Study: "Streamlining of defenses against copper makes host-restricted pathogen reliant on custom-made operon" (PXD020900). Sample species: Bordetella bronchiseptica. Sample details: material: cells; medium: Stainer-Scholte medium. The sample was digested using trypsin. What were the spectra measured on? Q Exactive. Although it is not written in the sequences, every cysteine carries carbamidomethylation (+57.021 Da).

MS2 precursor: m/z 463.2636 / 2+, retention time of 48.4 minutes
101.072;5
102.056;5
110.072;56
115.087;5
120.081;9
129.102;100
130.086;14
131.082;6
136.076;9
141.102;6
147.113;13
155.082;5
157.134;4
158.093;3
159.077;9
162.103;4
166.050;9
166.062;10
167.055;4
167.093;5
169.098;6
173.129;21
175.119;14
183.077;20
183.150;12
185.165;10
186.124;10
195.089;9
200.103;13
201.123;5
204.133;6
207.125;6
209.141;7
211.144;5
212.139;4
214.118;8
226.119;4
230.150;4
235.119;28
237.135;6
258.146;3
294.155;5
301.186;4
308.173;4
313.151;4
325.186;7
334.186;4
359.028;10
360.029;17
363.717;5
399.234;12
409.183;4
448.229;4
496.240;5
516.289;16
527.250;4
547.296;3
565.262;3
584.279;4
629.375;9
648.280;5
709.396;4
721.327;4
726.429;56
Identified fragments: 175.119 (y1 +R) | 516.289 (y4 +NVQ) | 629.375 (y5 +L) | 726.429 (y6 +P) | 363.717 (y6++) | 200.103 (b2 +AQ) | 158.093 (y1-NH3) | 709.396 (y6-NH3) | 183.077 (b2-NH3) | 325.186 (int. PLN) | 101.072 (imm(Q))
Top candidate: AQPLNVQR - 99%
PTMs: none | Elemental formula: C39H68N14O12 | Calculated mass: 924.5141 Da | Mass error: -1.6 ppm | Explained intensity: 23% | Backbone bonds with an ion: 4 of 7 | Taxon: Bordetella bronchiseptica | Observed mass: 924.513 Da